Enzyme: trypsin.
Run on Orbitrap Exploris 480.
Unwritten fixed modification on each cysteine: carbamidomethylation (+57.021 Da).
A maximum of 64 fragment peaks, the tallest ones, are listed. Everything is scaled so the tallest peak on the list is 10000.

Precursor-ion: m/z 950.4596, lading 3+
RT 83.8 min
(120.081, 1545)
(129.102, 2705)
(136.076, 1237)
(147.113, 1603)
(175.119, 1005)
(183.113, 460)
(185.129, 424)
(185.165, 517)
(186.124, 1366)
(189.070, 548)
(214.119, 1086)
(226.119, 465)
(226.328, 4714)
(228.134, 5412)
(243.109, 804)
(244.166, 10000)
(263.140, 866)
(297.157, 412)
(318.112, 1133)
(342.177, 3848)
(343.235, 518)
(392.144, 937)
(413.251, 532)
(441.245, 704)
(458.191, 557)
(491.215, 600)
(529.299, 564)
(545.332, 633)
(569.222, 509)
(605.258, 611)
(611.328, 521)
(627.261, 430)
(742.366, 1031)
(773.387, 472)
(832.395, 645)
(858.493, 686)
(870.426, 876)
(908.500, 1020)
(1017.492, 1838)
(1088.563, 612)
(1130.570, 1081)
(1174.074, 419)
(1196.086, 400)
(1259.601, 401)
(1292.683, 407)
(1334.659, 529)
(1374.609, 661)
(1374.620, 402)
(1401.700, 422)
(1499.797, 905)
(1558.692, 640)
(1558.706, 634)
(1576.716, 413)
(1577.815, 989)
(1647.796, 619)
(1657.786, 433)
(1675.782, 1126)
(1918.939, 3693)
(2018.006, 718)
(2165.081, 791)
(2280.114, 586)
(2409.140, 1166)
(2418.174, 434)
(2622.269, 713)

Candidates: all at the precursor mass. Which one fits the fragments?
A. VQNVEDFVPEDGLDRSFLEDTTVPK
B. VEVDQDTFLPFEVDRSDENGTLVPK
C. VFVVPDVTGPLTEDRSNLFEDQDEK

A
Matched b and y fragment ions: 15 for A, 3 for B and 1 for C.

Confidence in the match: 0.90
Assigned peaks: y2 at 244.166, b2 at 228.134, b3 at 342.177, y17 at 1918.939, y1-H2O at 129.102, y1 at 147.113, imm. F at 120.081, internal NV-CO at 186.124, y21 at 2409.140, internal NV at 214.119, y14 at 1577.815, internal EDF at 392.144, internal QN at 243.109, y19 at 2165.081, y18 at 2018.006, y23 at 2622.269, b4 at 441.245, y5 at 545.332, internal VEDF at 491.215, y20 at 2280.114, internal NVED at 458.191, a4 at 413.251, y3 at 343.235, internal PEDGLD at 627.261, y11 at 1292.683